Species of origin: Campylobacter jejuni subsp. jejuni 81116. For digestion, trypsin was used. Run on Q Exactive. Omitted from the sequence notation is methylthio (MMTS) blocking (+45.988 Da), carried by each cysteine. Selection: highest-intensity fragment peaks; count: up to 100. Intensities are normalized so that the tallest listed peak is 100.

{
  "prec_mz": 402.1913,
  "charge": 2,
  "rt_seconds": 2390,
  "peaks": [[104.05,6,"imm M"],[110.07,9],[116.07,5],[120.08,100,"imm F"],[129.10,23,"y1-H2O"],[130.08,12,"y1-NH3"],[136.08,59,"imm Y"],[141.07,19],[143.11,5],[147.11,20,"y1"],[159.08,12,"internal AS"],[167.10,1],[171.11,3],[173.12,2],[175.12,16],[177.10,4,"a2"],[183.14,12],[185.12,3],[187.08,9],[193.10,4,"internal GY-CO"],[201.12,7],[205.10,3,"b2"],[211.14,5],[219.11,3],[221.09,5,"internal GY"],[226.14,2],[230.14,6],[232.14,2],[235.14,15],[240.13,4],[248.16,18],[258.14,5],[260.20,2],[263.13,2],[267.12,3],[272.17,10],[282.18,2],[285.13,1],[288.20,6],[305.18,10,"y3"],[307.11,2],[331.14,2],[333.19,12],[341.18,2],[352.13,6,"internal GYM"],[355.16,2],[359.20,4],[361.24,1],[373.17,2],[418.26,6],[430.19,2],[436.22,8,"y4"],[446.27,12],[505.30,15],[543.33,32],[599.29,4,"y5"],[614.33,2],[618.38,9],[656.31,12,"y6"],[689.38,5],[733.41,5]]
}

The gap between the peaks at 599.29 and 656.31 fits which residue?
The residue mass of glycine (G) is 57.02, which matches the gap of 57.02.

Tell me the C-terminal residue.
K, lysine.

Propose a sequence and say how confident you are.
{"FGYMASK": 0.98}